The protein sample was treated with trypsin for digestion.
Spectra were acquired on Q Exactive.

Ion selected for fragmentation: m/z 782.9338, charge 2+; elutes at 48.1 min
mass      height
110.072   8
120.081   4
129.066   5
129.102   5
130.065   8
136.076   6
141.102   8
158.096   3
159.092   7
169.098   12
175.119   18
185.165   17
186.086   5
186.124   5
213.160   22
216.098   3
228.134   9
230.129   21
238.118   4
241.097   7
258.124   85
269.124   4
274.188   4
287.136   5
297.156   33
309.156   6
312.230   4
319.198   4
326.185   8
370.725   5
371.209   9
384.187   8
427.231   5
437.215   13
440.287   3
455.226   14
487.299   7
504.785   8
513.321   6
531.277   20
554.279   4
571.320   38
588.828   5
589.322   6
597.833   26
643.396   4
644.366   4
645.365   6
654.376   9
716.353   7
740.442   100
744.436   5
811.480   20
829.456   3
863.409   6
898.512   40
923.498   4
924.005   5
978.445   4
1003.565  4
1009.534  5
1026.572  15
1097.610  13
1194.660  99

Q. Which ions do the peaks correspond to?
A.
175.12  y1 +R
274.19  y2 +V
487.30  y5 +AAA
643.40  y7 +GV
740.44  y8 +P
370.73  y8^2
811.48  y9 +A
898.51  y10 +S
1026.57  y11 +Q
1097.61  y12 +A
1194.66  y13 +P
597.83  y13^2
654.38  y14^2 +I
258.12  b2 +WA
371.21  b3 +I
504.79  y11-18^2
588.83  y13-18^2
589.32  y13-17^2
645.37  y14-18^2
230.13  a2
141.10  int(PA-28)
169.10  int(PA)
216.10  int(QS)
228.13  int(GVA)
269.12  int(AQS-18)
287.14  int(AQS)
297.16  int(PAQ)
384.19  int(PAQS)
455.23  int(PAQSA)
159.09  imm. W

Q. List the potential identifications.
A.
#1 WAIPAQSAPGVAAAVR: 0.99

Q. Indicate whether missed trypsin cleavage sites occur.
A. No missed cleavages.

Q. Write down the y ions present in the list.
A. y1, y2, y5, y7, y8, y9, y10, y11, y12, y13 and y14.

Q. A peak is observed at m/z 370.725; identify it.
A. m/z 370.725 is labelled y8^2, which refers to the last 8 residues (PGVAAAVR), charge 2+.